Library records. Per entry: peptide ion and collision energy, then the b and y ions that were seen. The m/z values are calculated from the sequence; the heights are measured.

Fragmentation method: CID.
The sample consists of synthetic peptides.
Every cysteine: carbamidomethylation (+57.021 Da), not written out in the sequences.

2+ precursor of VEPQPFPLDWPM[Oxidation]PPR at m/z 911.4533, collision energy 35
272.172 1 y2+
326.171 1 b3+
369.224 1 y3+
454.230 1 b4+
514.255 1 y8++
516.260 1 y4+
551.282 1 b5+
562.781 1 y9++
613.313 2 y5+
636.316 1 y10++
684.842 8 y11++
698.351 2 b6+
748.871 1 y12++
795.404 4 b7+
797.398 100 y13++
799.392 10 y6+
861.919 2 y14++
914.419 1 y7+
1023.515 2 b9+
1027.503 1 y8+
1124.556 5 y9+
1209.594 1 b10+
1271.624 1 y10+
1306.647 1 b11+
1368.677 11 y11+
1453.682 1 b12+
1496.735 1 y12+
1550.735 1 b13+
1593.788 1 y13+
1647.788 1 b14+

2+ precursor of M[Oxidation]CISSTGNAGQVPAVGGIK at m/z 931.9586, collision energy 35
308.073 4 b2+
317.218 1 y3+
374.240 12 y4+
421.157 8 b3+
463.277 1 y10++
473.308 4 y5+
508.189 3 b4+
544.345 2 y6+
584.328 1 y13++
595.221 1 b5+
641.398 100 y7+
678.367 2 y15++
696.269 2 b6+
721.884 2 y16++
740.466 20 y8+
753.291 1 b7+
778.426 2 y17++
858.441 2 y18++
867.333 7 b8+
868.525 7 y9+
925.547 9 y10+
938.371 1 b9+
995.392 1 b10+
996.584 11 y11+
1110.627 4 y12+
1123.451 8 b11+
1167.648 15 y13+
1222.519 38 b12+
1268.696 10 y14+
1319.572 1 b13+
1355.728 9 y15+
1390.609 4 b14+
1442.760 16 y16+
1489.677 10 b15+
1555.844 3 y17+
1603.720 1 b17+
1715.875 1 y18+
1716.804 2 b18+

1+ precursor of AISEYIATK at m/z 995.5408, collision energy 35
319.198 27 y3+
401.203 12 b4+
432.282 51 y4+
564.266 100 b5+
595.345 68 y5+
677.350 41 b6+
724.388 22 y6+
748.388 29 b7+
811.420 71 y7+
849.435 26 b8+
924.504 4 y8+

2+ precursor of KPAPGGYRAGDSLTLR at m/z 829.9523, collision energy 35
288.203 1 y2+
297.192 1 b3+
389.251 1 y3+
394.245 1 b4+
414.230 1 b8++
449.748 1 b9++
451.266 1 b5+
478.259 1 b10++
494.780 1 y9++
502.335 2 y4+
508.288 1 b6+
535.773 1 b11++
576.312 1 y10++
579.289 1 b12++
589.367 98 y5+
604.823 1 y11++
633.333 1 y12++
635.831 1 b13++
671.351 3 b7+
681.860 19 y13++
686.354 3 b14++
704.394 4 y6+
717.378 22 y14++
742.896 9 b15++
761.415 3 y7+
765.905 20 y15++
832.452 2 y8+
898.489 2 b9+
955.511 3 b10+
988.553 1 y9+
1070.538 100 b11+
1151.617 1 y10+
1157.570 2 b12+
1208.638 1 y11+
1265.660 1 y12+
1270.654 2 b13+
1362.712 2 y13+
1371.702 1 b14+
1433.750 1 y14+
1484.786 8 b15+
1530.802 1 y15+

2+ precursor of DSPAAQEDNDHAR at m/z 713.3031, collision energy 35
246.156 2 y2+
300.119 1 b3+
371.156 4 b4+
383.215 6 y3+
428.681 1 y7++
442.193 6 b5+
492.710 1 y8++
498.242 4 y4+
528.229 7 y9++
563.747 1 y10++
570.252 3 b6+
590.729 1 b11++
612.274 100 y11++
612.285 100 y5+
626.247 1 b12++
655.790 33 y12++
699.294 4 b7+
727.312 8 y6+
814.321 2 b8+
856.354 17 y7+
928.364 1 b9+
984.413 17 y8+
1043.391 1 b10+
1055.450 10 y9+
1126.487 4 y10+
1180.450 3 b11+
1223.540 1 y11+
1251.487 2 b12+

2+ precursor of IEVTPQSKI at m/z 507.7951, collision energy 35
238.147 1 y4++
243.134 64 b2+
260.197 2 y2+
286.674 1 y5++
337.198 1 y6++
342.202 17 b3+
347.229 4 y3+
386.732 2 y7++
442.248 9 b8++
443.250 22 b4+
451.253 4 y8++
475.287 1 y4+
540.303 1 b5+
572.340 35 y5+
668.361 4 b6+
673.388 42 y6+
755.393 5 b7+
772.456 100 y7+
883.488 7 b8+
901.499 6 y8+

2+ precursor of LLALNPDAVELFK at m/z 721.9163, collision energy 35
227.175 6 b2+
294.181 2 y2+
298.213 13 b3+
353.710 1 y6++
407.265 2 y3+
411.224 5 y7++
411.297 5 b4+
459.750 1 y8++
516.772 4 y9++
525.340 17 b5+
536.308 6 y4+
573.314 1 y10++
608.832 10 y11++
622.392 1 b6+
635.376 2 y5+
665.374 3 y12++
706.413 2 y6+
737.419 1 b7+
808.456 1 b8+
821.440 3 y7+
907.525 2 b9+
918.493 100 y8+
1032.536 47 y9+
1036.567 1 b10+
1145.620 13 y10+
1149.651 1 b11+
1216.657 16 y11+
1296.720 2 b12+
1329.741 1 y12+

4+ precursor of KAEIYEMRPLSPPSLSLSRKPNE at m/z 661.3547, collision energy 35
200.139 1 b2+
215.122 1 y5+++
244.129 1 y4++
244.133 1 y6+++
262.103 1 y2+
281.828 1 y7+++
303.168 1 b5++
310.838 2 y8+++
322.180 1 y5++
329.182 2 b3+
341.176 1 b8+++
348.533 1 y9+++
359.156 7 y3+
365.696 2 y6++
373.527 1 b9+++
411.222 1 b10+++
422.238 2 y7++
433.210 1 b7++
440.232 1 b11+++
442.245 2 y12+++
442.266 2 b4+
465.754 6 y8++
471.256 1 y13+++
472.583 1 b12+++
487.251 2 y4+
511.260 6 b8++
522.296 4 y9++
533.945 1 b14+++
541.302 1 y15+++
559.787 2 b9++
565.812 1 y10++
600.650 1 b16+++
605.329 2 b5+
614.338 3 y11++
616.329 3 b10++
637.016 60 y17+++
638.345 4 b17+++
643.352 7 y5+
662.865 1 y12++
667.356 1 b18+++
680.030 7 y18+++
706.381 7 y13++
708.371 2 b12++
719.389 3 b19+++
730.384 13 y6+
734.372 40 b6+
734.384 40 y19+++
756.898 6 b13++
762.088 14 b20+++
762.923 9 y14++
772.079 11 y20+++
794.438 3 b21+++
800.414 13 b14++
811.449 9 y15++
815.093 56 y21+++
832.453 4 b22+++
838.772 100 y22+++
843.468 8 y7+
856.956 3 b15++
865.412 1 b7+
889.500 2 y16++
900.472 7 b16++
930.500 10 y8+
955.020 3 y17++
957.014 1 b17++
1000.530 1 b18++
1019.541 3 y18++
1021.514 1 b8+
1043.584 5 y9+
1078.580 5 b19++
1101.073 6 y19++
1118.566 1 b9+
1130.616 2 y10+
1142.628 1 b20++
1157.615 1 y20++
1227.669 2 y11+
1231.650 1 b10+
1248.176 1 b22++
1257.655 1 y22++
1318.682 1 b11+
1324.722 1 y12+
1524.838 1 y14+

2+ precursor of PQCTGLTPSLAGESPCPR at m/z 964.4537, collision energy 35
272.172 1 y2+
386.149 6 b3+
432.202 6 y3+
487.197 2 b4+
529.255 6 y4+
537.256 2 y10++
544.218 2 b5+
616.287 16 y5+
636.306 2 y12++
657.302 19 b6+
721.359 7 y14++
745.330 10 y6+
758.350 13 b7+
802.351 11 y7+
851.898 11 y16++
855.403 8 b8+
873.388 24 y8+
915.927 8 y17++
942.435 16 b9+
986.472 6 y9+
1055.519 5 b10+
1073.504 4 y10+
1126.556 9 b11+
1170.557 100 y11+
1183.578 3 b12+
1271.605 90 y12+
1312.620 11 b13+
1384.689 7 y13+
1399.652 6 b14+
1441.710 10 y14+
1496.705 7 b15+
1542.758 9 y15+
1656.736 1 b16+
1702.789 6 y16+